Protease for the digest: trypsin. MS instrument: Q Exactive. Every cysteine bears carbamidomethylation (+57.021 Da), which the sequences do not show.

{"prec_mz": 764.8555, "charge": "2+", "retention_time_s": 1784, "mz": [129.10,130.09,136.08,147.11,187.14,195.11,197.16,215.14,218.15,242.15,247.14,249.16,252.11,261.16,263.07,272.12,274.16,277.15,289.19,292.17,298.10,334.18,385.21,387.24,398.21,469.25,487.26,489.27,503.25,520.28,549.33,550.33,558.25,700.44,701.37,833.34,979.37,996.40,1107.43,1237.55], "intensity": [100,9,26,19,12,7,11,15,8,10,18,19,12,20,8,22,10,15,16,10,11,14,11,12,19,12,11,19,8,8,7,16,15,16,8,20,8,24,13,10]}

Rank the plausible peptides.
KYLQYGSMCHNK, 0.99

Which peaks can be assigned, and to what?
129.10 y1-H2O; 130.09 y1-NH3; 136.08 Imm-Y; 147.11 y1; 261.16 y2; 274.16 b2-H2O; 292.17 b2; 387.24 b3-H2O; 398.21 y3; 558.25 y4; 833.34 y7; 979.37 y8-NH3; 996.40 y8; 1107.43 y9-NH3; 1237.55 y10

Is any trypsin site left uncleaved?
The chain stayed uncut after K1, which makes 1.

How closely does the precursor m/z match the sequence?
Theoretical m/z 764.8554; mass error +0.1 ppm.

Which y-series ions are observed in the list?
y1, y2, y3, y4, y7, y8 and y10.